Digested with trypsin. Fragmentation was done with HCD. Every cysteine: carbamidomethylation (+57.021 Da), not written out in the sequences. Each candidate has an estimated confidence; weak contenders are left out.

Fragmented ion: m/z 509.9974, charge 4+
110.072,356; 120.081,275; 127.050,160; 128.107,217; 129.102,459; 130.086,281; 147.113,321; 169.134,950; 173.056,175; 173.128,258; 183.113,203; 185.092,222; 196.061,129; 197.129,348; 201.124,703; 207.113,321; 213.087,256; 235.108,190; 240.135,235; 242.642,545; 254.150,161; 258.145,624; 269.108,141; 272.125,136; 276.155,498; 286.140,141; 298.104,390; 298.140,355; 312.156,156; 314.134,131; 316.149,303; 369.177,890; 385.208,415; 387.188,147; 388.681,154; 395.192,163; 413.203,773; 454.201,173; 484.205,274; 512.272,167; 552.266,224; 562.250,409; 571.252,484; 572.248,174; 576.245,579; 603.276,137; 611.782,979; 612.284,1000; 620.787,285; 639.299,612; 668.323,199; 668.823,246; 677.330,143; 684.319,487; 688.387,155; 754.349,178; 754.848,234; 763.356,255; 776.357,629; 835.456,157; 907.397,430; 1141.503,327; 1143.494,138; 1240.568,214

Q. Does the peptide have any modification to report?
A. No modification to report.

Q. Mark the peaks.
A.
110.072: H immonium
120.081: F immonium
129.102: y1-H2O+
130.086: y1-NH3+
147.113: y1+
169.134: int. PV-CO
173.056: int. GD
173.128: a2+
183.113: b2-H2O+
185.092: int. DP-CO
197.129: int. PV
201.124: b2+
207.113: int. SF-CO
213.087: int. DP
235.108: int. SF
254.150: int. PVG
258.145: y2-H2O+
269.108: int. MH
272.125: int. VGD
276.155: y2+
286.140: int. GDI
298.140: b3-H2O+
312.156: int. DPV
314.134: int. TDP
316.149: b3+
369.177: int. DPVG
385.208: a4+
387.188: y3-H2O+
388.681: y6++
395.192: b4-H2O+
413.203: b4+
454.201: y7++
512.272: b5+
552.266: y4+
562.250: y9-H2O++
571.252: y9++
611.782: y10-H2O++
612.284: y10-H2O++ iso1
620.787: y10++
639.299: y5+
668.323: y11-H2O++
668.823: y11-H2O++ iso1
677.330: y11++
684.319: b7+
754.349: y13-H2O++
754.848: y13-H2O++ iso1
763.356: y13++
776.357: y6+
907.397: y7+
1141.503: y9+
1240.568: y10+

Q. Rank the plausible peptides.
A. VTDPVGDIVSFMHSFEEK (very strong, 99%)

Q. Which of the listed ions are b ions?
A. b2, b3, b4, b5 and b7.

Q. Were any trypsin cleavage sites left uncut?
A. No missed sites.

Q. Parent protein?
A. FAS-associated factor 2 (FAF2, Q96CS3), residues 129 to 146.